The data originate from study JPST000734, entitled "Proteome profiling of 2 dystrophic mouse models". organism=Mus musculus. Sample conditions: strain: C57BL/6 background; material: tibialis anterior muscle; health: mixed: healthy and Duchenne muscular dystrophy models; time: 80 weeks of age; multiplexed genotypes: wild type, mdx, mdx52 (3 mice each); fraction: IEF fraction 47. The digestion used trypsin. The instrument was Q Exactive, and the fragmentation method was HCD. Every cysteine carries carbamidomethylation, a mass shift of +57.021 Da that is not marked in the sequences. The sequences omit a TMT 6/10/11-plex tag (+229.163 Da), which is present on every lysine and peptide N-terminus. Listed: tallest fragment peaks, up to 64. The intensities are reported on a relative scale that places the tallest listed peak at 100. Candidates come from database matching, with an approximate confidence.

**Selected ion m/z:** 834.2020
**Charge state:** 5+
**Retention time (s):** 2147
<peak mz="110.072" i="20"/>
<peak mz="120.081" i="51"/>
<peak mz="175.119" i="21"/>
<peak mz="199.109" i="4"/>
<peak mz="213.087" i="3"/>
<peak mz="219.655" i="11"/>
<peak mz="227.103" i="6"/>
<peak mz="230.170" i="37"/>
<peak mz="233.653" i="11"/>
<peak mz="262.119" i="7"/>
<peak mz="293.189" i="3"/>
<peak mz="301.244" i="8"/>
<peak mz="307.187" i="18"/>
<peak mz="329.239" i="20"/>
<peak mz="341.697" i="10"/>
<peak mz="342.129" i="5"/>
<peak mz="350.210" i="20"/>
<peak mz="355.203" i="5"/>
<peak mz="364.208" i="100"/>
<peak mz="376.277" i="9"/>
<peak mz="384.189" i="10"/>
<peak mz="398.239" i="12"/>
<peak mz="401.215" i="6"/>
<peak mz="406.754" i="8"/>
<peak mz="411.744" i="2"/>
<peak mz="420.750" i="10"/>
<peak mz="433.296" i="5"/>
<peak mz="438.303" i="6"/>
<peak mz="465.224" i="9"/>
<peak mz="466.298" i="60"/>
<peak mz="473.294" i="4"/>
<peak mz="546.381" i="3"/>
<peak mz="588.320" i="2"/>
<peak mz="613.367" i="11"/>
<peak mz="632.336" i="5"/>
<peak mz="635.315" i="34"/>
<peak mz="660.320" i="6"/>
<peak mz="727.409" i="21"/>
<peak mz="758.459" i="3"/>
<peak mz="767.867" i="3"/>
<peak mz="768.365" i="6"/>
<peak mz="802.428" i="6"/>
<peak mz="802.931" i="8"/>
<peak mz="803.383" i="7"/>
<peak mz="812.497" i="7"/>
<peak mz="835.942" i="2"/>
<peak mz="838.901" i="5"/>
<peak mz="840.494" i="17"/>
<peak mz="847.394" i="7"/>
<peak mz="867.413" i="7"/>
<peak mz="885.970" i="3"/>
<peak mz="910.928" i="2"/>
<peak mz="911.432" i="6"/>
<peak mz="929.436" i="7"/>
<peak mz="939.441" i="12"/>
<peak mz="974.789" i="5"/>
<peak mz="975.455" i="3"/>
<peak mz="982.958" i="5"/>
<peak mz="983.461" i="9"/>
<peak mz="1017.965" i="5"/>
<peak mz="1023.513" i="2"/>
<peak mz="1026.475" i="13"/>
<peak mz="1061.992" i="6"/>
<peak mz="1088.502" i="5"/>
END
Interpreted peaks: y1 +R = 175.12 | y3 +PE = 401.22 | y5 +SF = 635.32 | y7 +PN[Deamidated] = 847.39 | y11^2 = 660.32 | y13^2 +NT = 767.87 | y14^2 +A = 803.38 | y15^2 +A = 838.90 | y16^2 +G = 867.41 | y17^2 +S = 910.93 | y18^2 +G = 939.44 | y19^2 +S = 982.96 | y20^2 +S = 1026.48 | y21^2 +A = 1061.99 | b1 +V = 329.24 | b2 +H = 466.30 | b2^2 = 233.65 | b3 +F = 613.37 | b3^2 = 307.19 | b4 +N = 727.41 | b4^2 = 364.21 | b5 +L = 840.49 | b5^2 = 420.75 | y3-17 = 384.19 | y20-17^2 = 1017.97 | b4-18^2 = 355.20 | b5-18^2 = 411.74 | a1 = 301.24 | a2 = 438.30 | a5 = 812.50 | int PE-28 = 199.11 | int PN[Deamidated] = 213.09 | int PE = 227.10 | int FN = 262.12 | int PED = 342.13 | int DK = 473.29 | int DDK = 588.32 | int PEDDKD = 929.44 | immonium H = 110.07 | immonium F = 120.08 | tag ion = 230.17 | y19^2+i = 983.46
Peptide call: VHFNLPEDDKDM[Oxidation]EASSGSGAANTSQTRPN[Deamidated]SFPER
Assignment confidence: 0.85
Runners-up: VHFNLP[Oxidation]EDDKDMEASSGSGAANTSQTRPN[Deamidated]SFPER (0.15)
Mods: oxidation on M12 and deamidation on N29; Molecular formula: C169[13C]8H274N48[15N]2O64S; Theoretical neutral mass: 4165.9653 Da; Cleavages seen: 19 of 33; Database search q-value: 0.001; Protein: Myopalladin (Mypn, Q5DTJ9); Location: 595-628; Taxon: Mus musculus; Residues the ladder does not order: P6-E13, N22-T23, S24-R27, P28-N29, S30-F31, P32-E33